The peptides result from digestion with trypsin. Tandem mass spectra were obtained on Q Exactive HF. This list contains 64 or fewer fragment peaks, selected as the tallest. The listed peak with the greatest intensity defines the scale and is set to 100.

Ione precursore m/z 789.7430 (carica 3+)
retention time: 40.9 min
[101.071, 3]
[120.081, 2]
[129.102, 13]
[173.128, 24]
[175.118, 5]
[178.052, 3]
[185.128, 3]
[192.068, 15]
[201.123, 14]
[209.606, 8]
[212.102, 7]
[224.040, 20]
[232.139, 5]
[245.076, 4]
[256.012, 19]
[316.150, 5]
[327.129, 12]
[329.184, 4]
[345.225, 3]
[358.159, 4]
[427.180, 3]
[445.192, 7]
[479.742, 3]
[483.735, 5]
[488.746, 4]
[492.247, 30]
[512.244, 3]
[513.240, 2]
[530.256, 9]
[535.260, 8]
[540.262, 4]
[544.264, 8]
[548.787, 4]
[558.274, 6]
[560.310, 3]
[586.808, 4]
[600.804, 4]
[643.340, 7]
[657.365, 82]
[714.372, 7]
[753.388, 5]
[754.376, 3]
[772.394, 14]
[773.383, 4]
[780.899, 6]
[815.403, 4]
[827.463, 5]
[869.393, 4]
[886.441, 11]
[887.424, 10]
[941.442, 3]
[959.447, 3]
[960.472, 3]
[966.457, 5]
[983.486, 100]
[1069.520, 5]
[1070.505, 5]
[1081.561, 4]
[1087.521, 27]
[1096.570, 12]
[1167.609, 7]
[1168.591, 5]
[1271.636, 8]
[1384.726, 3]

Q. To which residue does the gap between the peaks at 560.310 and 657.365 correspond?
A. The peaks are 97.055 apart, matching proline (P) with residue mass 97.053.

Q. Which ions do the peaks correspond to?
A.
m/z 175.12: y1
m/z 232.14: y2
m/z 345.23: y3
m/z 560.31: y5
m/z 657.37: y6
m/z 329.18: y6^2
m/z 772.39: y7
m/z 886.44: y8
m/z 983.49: y9
m/z 492.25: y9^2
m/z 1096.57: y10
m/z 548.79: y10^2
m/z 1167.61: y11
m/z 201.12: b2
m/z 316.15: b3
m/z 445.19: b4
m/z 558.27: b5
m/z 815.40: b7
m/z 1087.52: b10
m/z 544.26: b10^2
m/z 600.80: b11^2
m/z 1271.64: b12
m/z 1384.73: b13
m/z 754.38: y7-H2O
m/z 966.46: y9-NH3
m/z 483.74: y9-NH3^2
m/z 427.18: b4-H2O
m/z 540.26: b5-H2O
m/z 941.44: b9-H2O
m/z 1069.52: b10-H2O
m/z 1070.51: b10-NH3
m/z 535.26: b10-H2O^2
m/z 173.13: a2
m/z 185.13: internal IA
m/z 212.10: internal PN
m/z 245.08: internal DE
m/z 327.13: internal PND
m/z 358.16: internal LDE
m/z 101.07: imm(Q)

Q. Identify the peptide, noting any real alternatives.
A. SLDELKEGSQIALPNDPTNLGR (almost certain, 99%)